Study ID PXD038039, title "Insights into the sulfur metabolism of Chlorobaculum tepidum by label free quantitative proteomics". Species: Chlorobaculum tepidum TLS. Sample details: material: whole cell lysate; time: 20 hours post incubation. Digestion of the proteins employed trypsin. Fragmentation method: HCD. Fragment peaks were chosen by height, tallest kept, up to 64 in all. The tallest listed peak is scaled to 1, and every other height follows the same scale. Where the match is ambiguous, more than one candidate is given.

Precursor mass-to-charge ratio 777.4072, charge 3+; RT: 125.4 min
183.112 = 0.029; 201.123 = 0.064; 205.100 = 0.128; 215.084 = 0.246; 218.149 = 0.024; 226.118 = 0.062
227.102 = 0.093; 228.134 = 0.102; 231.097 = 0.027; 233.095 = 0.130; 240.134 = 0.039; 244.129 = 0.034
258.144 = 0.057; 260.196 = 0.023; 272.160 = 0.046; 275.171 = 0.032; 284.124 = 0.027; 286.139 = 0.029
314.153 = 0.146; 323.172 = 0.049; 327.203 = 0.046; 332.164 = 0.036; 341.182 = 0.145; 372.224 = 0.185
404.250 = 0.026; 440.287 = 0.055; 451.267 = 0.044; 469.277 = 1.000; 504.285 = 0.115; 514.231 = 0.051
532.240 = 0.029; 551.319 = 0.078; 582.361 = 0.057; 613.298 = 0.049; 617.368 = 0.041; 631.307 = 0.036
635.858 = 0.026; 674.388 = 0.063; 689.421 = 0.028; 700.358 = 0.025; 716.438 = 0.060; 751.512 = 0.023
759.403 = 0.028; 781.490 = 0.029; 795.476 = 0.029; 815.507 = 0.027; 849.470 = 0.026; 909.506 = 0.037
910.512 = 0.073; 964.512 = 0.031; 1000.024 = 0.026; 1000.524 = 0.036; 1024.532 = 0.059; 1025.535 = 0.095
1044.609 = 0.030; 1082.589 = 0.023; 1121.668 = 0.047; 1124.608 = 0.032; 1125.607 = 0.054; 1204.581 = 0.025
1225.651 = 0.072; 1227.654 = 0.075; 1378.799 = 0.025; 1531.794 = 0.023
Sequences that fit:
* MTVATEFGDEKGGVINVIPPQK: 0.99
Modified residues: none
Elemental formula: C103H168N26O33S
Mass error: +0.4 ppm
Precursor neutral mass: 2329.200 Da
Residues whose order the peaks leave open: M1-T2, T5-E6, F7-D9, E10-K11, G12-I15, N16-V17, Q21-K22
Identified fragments:
183.112: internal TV-H2O
201.123: internal TV
205.100: a2
215.084: b2-H2O
226.118: internal PQ
228.134: internal IN
231.097: internal TE
233.095: b2
258.144: y2-NH3
272.160: internal TVA
275.171: y2
314.153: b3-H2O
323.172: internal PPQ
327.203: internal VIN
332.164: b3
372.224: y3
440.287: internal INVI
451.267: y4-H2O
469.277: y4
582.361: y5
795.476: y7
849.470: y16²⁺
964.512: y18²⁺
1000.024: y19²⁺
1000.524: y19²⁺ iso1
1121.668: y11
1378.799: y13